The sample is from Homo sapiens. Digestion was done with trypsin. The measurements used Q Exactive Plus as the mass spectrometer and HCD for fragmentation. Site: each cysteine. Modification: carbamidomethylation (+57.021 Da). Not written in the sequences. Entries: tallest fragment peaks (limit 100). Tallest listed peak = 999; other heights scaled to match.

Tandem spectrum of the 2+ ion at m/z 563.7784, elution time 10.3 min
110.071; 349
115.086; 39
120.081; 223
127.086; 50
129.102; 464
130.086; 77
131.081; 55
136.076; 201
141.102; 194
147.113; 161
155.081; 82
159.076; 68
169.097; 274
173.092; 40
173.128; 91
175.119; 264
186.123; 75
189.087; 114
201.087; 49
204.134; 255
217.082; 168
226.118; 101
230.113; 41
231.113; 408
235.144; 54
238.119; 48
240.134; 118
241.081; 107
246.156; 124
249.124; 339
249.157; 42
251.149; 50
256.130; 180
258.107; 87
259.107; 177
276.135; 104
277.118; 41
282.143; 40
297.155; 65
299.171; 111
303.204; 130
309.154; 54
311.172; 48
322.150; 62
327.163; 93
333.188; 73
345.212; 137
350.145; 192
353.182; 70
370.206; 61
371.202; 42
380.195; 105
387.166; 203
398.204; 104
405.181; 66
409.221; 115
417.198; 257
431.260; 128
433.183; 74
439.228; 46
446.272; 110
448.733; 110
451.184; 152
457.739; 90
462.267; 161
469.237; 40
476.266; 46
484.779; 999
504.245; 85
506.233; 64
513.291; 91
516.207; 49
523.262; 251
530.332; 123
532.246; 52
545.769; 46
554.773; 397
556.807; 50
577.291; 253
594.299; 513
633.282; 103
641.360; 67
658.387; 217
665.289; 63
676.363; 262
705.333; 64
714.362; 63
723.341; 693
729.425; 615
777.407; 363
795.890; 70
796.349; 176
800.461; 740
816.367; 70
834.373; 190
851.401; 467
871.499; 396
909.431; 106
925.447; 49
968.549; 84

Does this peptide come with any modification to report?
Yes, this peptide has cyclisation to pyroglutamate on the N-terminus.

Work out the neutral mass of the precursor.
1125.542 Da, the result of (m/z minus 1.00728) times 2.

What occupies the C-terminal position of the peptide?
R (arginine).

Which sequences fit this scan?
1) (-17.03)-QTHTVDSLSR | high

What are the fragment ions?
imm(H) 110.071
y1 175.119
a3 322.150
b3 350.145
b4-H2O 433.183
y8-H2O^2+ 448.733
y8^2+ 457.739
y4 462.267
parent-H2O^2+ 554.773
y5 577.291
b6 665.289
y6 676.363
y7 777.407

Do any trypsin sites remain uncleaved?
Missed cleavages: none.

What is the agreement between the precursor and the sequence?
Calc. m/z 563.7780, error +0.7 ppm.

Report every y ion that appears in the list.
y1, y4, y5, y6, y7 and y8.